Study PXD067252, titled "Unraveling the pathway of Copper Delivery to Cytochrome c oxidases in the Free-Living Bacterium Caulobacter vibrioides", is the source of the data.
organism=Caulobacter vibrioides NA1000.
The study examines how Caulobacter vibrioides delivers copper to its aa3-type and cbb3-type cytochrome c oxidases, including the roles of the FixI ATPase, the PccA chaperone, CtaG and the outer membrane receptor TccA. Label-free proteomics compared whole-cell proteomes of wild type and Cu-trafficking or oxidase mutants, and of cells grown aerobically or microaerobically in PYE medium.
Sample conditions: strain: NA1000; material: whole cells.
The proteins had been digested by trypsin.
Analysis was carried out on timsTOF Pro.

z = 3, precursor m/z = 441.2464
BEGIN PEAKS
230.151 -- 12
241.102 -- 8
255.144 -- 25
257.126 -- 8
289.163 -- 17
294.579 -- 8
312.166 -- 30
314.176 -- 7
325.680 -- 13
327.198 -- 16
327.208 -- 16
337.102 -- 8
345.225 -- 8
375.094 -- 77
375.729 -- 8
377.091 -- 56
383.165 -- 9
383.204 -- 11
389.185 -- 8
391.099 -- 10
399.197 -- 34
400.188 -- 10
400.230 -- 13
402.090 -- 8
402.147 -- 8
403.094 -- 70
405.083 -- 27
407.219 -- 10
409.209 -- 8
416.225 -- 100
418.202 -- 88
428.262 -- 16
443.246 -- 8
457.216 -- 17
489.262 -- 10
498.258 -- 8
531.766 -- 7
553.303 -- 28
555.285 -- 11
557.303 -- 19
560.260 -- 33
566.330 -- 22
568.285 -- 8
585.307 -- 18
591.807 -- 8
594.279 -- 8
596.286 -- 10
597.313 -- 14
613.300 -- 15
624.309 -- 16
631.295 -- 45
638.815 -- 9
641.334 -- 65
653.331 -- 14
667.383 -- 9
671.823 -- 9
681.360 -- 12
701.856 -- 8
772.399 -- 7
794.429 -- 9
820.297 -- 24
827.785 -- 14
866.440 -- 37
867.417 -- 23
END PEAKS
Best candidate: KPTKPEPQPGSR (confidence 0.90)
PTMs: none
Chemical formula: C57H96N18O18
Monoisotopic mass: 1320.7150 Da
Mass error: +1.8 ppm
Organism: Caulobacter vibrioides
Precursor neutral mass: 1320.717 Da
Order taken from the database: P2-T3, P5-E6, P7-Q8, P9-R12
Peak assignments: {"416.225": "y4", "641.334": "y6", "867.417": "y8", "498.258": "y9 2+", "597.313": "y11 2+", "327.198": "b3", "399.197": "y4-NH3", "624.309": "y6-NH3", "312.166": "y6-H2O 2+", "489.262": "y9-H2O 2+"}